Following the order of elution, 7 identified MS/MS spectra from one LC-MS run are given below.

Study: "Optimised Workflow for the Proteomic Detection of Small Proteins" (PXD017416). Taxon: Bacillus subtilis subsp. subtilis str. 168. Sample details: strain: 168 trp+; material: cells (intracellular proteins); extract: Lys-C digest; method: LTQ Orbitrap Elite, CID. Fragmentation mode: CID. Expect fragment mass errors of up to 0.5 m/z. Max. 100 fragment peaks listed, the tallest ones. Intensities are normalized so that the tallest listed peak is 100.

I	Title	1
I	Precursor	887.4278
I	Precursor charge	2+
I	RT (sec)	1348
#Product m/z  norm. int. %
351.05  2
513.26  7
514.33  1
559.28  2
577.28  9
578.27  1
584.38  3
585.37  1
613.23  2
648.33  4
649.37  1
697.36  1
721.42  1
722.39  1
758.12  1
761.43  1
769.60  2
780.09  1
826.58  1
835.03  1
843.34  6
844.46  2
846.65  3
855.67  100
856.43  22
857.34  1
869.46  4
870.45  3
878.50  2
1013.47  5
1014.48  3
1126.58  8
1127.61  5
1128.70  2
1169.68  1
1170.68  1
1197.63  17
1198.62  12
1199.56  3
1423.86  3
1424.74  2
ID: SQRVSYYEIAPEGM[Oxidation]K, high
Calculated mass: 1772.8403 Da | Cleavages seen: 5 of 14 | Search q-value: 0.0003
Fragment annotation: {"1197.63": "b10+", "577.28": "y5+", "1126.58": "b9+", "1013.47": "b8+", "1127.61": "b9+ M+1", "648.33": "y6+", "1423.86": "b12+", "1014.48": "b8+ M+1", "878.50": "parent-H2O++", "1424.74": "b12+ M+1", "649.37": "y6+ M+1", "578.27": "y5+ M+1", "721.42": "b6+"}

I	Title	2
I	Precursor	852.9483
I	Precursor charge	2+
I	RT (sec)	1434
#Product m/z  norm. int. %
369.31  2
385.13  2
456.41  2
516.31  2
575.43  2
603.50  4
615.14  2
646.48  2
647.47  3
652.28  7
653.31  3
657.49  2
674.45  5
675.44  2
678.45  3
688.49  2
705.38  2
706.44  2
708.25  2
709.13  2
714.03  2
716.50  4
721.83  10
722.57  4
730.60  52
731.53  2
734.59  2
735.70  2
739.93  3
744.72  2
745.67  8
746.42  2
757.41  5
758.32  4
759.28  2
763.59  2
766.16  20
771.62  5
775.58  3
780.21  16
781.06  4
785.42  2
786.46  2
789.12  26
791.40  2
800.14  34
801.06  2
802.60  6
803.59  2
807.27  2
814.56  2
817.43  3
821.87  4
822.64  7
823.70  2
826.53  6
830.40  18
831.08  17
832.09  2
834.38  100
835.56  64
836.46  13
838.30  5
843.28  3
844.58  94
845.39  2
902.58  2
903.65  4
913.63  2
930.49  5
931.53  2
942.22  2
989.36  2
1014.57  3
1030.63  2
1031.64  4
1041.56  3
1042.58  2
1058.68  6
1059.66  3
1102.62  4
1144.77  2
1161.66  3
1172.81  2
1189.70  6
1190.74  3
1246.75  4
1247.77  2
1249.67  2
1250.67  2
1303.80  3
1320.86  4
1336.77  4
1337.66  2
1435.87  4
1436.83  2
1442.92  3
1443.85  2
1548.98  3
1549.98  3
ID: RLVSFAQQQMGGRVQ, very high
Calculated mass: 1703.8890 Da | Cleavages seen: 13 of 14 | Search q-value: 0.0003
Fragment annotation: {"730.60": "b13++", "766.16": "y14-H2O++", "780.21": "b14++", "802.60": "b7+", "1058.68": "b9+", "1189.70": "b10+", "757.41": "y7-H2O+", "674.45": "b6+", "930.49": "b8+", "1246.75": "b11+", "903.65": "y8+", "1336.77": "y12+", "1031.64": "y9+", "1435.87": "y13+", "1102.62": "y10+", "603.50": "b5+", "1303.80": "b12+", "1549.98": "y14+ M+1", "647.47": "y6+", "1190.74": "b10+ M+1", "1548.98": "y14+", "1041.56": "b9-NH3+", "1059.66": "b9+ M+1", "1014.57": "y9-NH3+", "1161.66": "a10+", "1030.63": "a9+", "803.59": "b7+ M+1", "902.58": "a8+", "1337.66": "y12+ M+1", "646.48": "a6+", "657.49": "b6-NH3+", "931.53": "b8+ M+1", "1042.58": "b9-NH3+ M+1", "675.44": "b6+ M+1", "1436.83": "y13+ M+1", "1247.77": "b11+ M+1"}

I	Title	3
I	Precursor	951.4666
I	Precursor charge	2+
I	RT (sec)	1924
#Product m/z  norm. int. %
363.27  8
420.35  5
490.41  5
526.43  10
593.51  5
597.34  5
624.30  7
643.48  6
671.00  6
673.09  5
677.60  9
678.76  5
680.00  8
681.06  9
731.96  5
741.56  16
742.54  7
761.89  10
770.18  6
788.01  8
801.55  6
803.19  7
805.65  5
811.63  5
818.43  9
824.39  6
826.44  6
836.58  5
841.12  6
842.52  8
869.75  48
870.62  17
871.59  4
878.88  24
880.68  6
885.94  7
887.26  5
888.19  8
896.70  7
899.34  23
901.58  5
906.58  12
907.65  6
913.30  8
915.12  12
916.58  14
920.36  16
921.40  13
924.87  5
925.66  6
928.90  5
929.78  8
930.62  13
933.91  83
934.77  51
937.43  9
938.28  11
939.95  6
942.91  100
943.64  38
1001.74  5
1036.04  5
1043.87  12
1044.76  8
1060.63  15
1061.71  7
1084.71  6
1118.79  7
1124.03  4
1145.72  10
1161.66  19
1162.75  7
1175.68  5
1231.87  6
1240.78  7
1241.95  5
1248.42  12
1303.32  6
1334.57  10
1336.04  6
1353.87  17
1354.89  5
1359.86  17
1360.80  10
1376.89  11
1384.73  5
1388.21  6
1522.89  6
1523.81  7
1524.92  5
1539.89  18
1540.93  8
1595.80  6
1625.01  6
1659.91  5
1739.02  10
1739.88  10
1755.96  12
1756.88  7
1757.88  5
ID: QYQELRELTSQYTDK, very high
Calculated mass: 1900.9167 Da | Cleavages seen: 9 of 14 | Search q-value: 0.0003
Fragment annotation: {"942.91": "parent-H2O++", "869.75": "b14-H2O++", "1161.66": "b9+", "1539.89": "b12+", "1359.86": "b11-NH3+", "1353.87": "y11+", "741.56": "y6+", "1060.63": "b8+", "930.62": "b7-NH3+", "1755.96": "b14+", "1376.89": "b11+", "526.43": "y4+", "1360.80": "b11-NH3+ M+1", "677.60": "y11++", "818.43": "b6+", "842.52": "y7+", "363.27": "y3+", "1540.93": "b12+ M+1", "742.54": "y6+ M+1", "1240.78": "y10+", "1061.71": "b8+ M+1", "1523.81": "b12-NH3+ M+1", "1162.75": "b9+ M+1", "801.55": "b6-NH3+", "1522.89": "b12-NH3+", "1084.71": "y9+", "1241.95": "y10+ M+1", "420.35": "b3+", "1354.89": "y11+ M+1"}

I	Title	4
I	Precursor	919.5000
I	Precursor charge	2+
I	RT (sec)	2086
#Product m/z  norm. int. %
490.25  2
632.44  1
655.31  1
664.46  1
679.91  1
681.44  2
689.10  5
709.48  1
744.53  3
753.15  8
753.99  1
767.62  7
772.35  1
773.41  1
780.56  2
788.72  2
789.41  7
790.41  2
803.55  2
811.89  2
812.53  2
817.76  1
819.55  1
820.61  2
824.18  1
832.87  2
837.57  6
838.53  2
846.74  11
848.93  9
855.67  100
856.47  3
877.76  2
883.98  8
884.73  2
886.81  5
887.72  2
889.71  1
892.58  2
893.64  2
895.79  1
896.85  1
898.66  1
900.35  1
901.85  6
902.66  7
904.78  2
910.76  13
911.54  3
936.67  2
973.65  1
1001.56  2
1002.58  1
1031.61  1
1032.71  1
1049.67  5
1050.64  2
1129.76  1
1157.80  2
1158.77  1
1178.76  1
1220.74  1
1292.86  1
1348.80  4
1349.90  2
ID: GFERGLELVGVGYRASK, very high
Calculated mass: 1836.9846 Da | Cleavages seen: 7 of 16 | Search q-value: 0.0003
Fragment annotation: {"910.76": "parent-H2O++", "846.74": "b16++", "753.15": "y14++", "789.41": "b7+", "902.66": "b8+", "837.57": "y8+", "1049.67": "y10+", "1348.80": "y13+", "1001.56": "b9+", "1050.64": "y10+ M+1", "490.25": "b4+", "838.53": "y8+ M+1", "681.44": "y6+", "790.41": "b7+ M+1", "1349.90": "y13+ M+1", "1002.58": "b9+ M+1"}

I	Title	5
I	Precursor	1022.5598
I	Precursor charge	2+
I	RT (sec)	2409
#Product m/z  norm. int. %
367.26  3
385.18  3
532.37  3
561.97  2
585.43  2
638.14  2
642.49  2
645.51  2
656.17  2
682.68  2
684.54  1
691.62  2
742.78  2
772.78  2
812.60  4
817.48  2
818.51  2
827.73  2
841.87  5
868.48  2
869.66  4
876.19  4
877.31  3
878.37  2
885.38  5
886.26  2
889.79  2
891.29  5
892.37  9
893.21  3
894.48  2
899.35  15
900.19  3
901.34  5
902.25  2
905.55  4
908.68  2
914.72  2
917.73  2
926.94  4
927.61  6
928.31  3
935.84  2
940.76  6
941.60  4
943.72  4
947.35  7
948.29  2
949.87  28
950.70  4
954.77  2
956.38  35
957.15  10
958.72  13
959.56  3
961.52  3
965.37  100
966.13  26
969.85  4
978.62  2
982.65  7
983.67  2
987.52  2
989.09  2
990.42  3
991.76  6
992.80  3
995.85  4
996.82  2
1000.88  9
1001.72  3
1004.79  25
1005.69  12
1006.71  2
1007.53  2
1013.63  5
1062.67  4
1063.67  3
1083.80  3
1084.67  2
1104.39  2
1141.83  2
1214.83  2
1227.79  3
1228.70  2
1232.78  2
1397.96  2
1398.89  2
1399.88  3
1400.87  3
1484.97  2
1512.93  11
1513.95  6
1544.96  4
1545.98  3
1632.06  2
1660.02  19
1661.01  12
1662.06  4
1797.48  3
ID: DTRVIVQGITGSTALFHTK, very high
Calculated mass: 2043.1113 Da | Cleavages seen: 12 of 18 | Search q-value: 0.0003
Fragment annotation: {"965.37": "y18++", "956.38": "y18-H2O++", "949.87": "b18++", "1660.02": "b16+", "899.35": "b17++", "1661.01": "b16+ M+1", "1512.93": "b15+", "982.65": "b9+", "1513.95": "b15+ M+1", "1013.63": "parent-H2O++", "1062.67": "y10+", "943.72": "y9-H2O+", "812.60": "b7+", "869.66": "b8+", "961.52": "y9+", "1399.88": "b14+", "532.37": "y4+", "385.18": "y3+", "1083.80": "b10+", "1400.87": "b14+ M+1", "1063.67": "y10+ M+1", "367.26": "y3-H2O+", "1227.79": "b12+", "1632.06": "a16+", "983.67": "b9+ M+1", "1232.78": "y12+", "817.48": "y7+", "914.72": "y17++", "1084.67": "b10+ M+1", "1228.70": "b12+ M+1"}

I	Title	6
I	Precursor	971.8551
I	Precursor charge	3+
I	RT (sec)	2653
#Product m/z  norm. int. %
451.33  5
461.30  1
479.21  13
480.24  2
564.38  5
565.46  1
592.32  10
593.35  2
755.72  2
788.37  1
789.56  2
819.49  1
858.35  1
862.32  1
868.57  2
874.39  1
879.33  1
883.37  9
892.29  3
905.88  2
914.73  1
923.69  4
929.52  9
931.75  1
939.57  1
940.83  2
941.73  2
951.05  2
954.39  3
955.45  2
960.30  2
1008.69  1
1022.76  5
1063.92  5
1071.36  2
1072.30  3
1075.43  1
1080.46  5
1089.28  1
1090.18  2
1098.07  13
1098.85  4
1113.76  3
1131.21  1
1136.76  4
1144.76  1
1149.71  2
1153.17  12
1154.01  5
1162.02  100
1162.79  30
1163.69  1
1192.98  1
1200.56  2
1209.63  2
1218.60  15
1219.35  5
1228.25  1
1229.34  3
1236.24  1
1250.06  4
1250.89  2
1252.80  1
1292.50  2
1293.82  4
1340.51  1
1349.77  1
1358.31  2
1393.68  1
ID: [Gln->pyro-Glu]-QETHLPVFVDVTHSTGRRDLLLPTAK, high
Calculated mass: 2912.5508 Da | Cleavages seen: 6 of 25 | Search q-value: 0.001
Fragment annotation: {"1162.02": "y21++", "1218.60": "y22++", "479.21": "b4+", "592.32": "b5+", "883.37": "y16++", "1022.76": "b18++", "1063.92": "y19++", "1136.76": "b20++", "593.35": "b5+ M+1", "480.24": "b4+ M+1"}

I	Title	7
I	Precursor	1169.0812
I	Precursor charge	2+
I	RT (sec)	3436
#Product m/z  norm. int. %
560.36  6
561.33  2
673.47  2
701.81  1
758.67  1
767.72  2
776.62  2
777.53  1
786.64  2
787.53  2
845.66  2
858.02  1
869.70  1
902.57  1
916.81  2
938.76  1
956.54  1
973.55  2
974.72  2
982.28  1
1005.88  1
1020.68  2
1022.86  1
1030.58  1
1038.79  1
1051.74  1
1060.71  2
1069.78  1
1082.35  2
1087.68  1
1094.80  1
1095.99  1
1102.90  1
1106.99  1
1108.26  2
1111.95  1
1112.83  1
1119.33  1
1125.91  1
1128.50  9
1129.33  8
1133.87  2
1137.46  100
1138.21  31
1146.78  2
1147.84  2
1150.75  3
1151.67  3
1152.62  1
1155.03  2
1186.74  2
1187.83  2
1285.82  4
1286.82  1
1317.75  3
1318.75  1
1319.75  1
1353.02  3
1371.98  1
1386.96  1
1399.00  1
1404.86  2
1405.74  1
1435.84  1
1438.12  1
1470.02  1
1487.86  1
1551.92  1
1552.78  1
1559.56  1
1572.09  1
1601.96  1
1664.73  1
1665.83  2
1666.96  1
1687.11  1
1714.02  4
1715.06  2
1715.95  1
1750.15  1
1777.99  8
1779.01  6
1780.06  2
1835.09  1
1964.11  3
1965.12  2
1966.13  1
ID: ISQLMEAEQRMSM[Oxidation]LIGELNK, high
Calculated mass: 2336.1538 Da | Cleavages seen: 7 of 19 | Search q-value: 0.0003
Fragment annotation: {"1777.99": "b15+", "1779.01": "b15+ M+1", "560.36": "y5+", "1151.67": "y10+", "1317.75": "b11+", "1964.11": "b17+", "776.62": "b13++", "673.47": "y6+", "1404.86": "b12+", "786.64": "y7+", "1965.12": "b17+ M+1", "561.33": "y5+ M+1", "1405.74": "b12+ M+1", "1318.75": "b11+ M+1", "1152.62": "y10+ M+1"}